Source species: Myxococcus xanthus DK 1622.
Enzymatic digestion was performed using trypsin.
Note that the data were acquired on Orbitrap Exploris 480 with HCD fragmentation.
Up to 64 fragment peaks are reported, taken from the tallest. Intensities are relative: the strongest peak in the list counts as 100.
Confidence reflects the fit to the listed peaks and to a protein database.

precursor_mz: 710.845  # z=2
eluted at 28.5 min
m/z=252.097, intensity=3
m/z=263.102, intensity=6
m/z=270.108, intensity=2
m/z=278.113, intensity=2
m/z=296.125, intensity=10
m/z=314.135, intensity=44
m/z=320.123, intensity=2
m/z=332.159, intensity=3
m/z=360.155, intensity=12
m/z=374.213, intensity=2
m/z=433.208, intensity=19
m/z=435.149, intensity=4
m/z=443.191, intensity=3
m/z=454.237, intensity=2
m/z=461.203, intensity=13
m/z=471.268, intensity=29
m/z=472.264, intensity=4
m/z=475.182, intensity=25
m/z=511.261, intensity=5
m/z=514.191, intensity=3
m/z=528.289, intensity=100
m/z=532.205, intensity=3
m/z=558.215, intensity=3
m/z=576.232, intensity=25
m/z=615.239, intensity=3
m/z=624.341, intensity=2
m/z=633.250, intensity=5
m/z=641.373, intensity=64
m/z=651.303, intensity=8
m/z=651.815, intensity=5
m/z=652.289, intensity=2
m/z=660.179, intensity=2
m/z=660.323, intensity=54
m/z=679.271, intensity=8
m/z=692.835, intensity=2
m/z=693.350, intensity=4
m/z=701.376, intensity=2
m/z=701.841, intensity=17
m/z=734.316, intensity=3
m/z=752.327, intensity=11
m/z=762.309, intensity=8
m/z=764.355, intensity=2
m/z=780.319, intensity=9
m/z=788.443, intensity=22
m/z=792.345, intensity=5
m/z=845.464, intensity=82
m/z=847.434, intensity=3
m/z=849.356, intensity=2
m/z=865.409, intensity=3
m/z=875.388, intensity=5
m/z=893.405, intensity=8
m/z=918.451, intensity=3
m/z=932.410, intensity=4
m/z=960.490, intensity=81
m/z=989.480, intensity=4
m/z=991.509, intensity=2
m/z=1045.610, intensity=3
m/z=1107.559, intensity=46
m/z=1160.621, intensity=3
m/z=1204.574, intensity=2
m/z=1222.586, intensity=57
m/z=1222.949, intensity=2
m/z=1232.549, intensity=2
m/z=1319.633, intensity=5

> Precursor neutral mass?
(m/z − 1.00728) × 2 = 1419.675 Da.

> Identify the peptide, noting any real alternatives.
TPDFDGFLGPQAR (0.99)

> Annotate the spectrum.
[(263.102, "int DF"), (296.125, "b3-H2O"), (314.135, "b3"), (320.123, "int FDG"), (360.155, "int PDF"), (374.213, "y3"), (433.208, "a4"), (435.149, "int DFDG"), (443.191, "b4-H2O"), (454.237, "y4-NH3"), (461.203, "b4"), (471.268, "y4"), (475.182, "int PDFD"), (511.261, "y5-NH3"), (528.289, "y5"), (532.205, "int PDFDG"), (558.215, "b5-H2O"), (576.232, "b5"), (615.239, "b6-H2O"), (624.341, "y6-NH3"), (633.250, "b6"), (641.373, "y6"), (651.815, "y12-NH3²⁺"), (660.323, "y12²⁺"), (679.271, "int PDFDGF"), (701.841, "parent-H2O²⁺"), (752.327, "a7"), (762.309, "b7-H2O"), (780.319, "b7"), (788.443, "y7"), (845.464, "y8"), (865.409, "a8"), (875.388, "b8-H2O"), (893.405, "b8"), (932.410, "b9-H2O"), (960.490, "y9"), (1107.559, "y10"), (1204.574, "y11-H2O"), (1222.586, "y11"), (1319.633, "y12")]

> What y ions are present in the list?
y3, y4, y5, y6, y7, y8, y9, y10, y11 and y12.

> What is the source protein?
2-oxoadipate dioxygenase/decarboxylase (MXAN_0331, Q1DFG8), residues 229 to 241.

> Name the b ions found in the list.
b3, b4, b5, b6, b7 and b8.

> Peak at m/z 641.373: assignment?
That's y6 at m/z 641.373, in other words the last 6 residues (LGPQAR), charge 1+.